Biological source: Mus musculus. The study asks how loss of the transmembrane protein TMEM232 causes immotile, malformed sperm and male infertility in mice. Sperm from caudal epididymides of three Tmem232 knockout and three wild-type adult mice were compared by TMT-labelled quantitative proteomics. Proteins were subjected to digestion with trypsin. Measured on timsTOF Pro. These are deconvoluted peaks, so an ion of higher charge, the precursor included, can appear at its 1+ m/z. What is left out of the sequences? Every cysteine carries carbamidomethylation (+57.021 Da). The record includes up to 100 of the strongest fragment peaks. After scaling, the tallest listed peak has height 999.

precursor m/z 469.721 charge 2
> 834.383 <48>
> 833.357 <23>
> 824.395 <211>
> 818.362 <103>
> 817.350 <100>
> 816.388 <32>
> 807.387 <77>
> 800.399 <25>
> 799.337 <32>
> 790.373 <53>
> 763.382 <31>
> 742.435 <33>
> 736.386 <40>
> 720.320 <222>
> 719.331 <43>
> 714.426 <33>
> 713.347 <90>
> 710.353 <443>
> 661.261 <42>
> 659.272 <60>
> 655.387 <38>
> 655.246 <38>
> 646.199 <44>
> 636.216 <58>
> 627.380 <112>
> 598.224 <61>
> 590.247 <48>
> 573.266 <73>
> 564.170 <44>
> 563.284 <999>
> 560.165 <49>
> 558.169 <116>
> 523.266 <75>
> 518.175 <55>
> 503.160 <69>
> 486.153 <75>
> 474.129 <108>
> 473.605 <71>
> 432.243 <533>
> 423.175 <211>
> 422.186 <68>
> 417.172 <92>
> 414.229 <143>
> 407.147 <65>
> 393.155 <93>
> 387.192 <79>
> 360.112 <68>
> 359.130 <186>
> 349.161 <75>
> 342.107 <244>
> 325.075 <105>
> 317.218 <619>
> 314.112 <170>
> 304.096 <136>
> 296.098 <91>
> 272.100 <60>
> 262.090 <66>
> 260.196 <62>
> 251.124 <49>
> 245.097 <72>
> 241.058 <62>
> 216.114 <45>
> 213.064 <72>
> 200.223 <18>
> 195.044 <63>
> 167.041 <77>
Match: NNFMDGLK (confident)
PTMs: none
Bond coverage: 6 of 7
Peptide ends: one end was not made by the enzyme
Residues the ladder does not order: L7-K8
Annotation:
260.196	y2
317.218	y3
432.243	y4
563.284	y5
710.353	y6
824.395	y7
359.130	b3-NH3
304.096	MDG internal
393.155	NFM internal